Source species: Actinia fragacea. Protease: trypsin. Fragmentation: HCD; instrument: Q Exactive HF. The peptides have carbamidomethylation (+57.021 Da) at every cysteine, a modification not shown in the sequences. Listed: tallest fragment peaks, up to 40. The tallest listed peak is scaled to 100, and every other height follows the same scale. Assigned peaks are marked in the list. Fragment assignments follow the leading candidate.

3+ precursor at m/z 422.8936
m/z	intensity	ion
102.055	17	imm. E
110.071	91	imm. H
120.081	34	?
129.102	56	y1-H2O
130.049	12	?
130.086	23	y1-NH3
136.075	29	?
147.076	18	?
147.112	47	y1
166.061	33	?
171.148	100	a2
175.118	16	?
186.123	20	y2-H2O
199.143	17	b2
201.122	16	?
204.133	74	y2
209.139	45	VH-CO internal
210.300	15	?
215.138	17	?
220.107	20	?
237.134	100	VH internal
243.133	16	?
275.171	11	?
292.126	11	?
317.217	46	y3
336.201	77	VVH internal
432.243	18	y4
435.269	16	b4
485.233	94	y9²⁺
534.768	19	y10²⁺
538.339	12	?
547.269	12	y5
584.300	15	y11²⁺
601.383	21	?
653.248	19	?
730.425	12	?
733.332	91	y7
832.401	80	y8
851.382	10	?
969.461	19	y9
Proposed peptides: {"VVVHVGEDDLGK": "99%"}
PTMs: none
Calculated mass: 1265.6616 Da
Precursor error: -2.0 ppm
Share of listed intensity explained: 77%
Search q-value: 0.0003
Residues the ladder does not order: G6-E7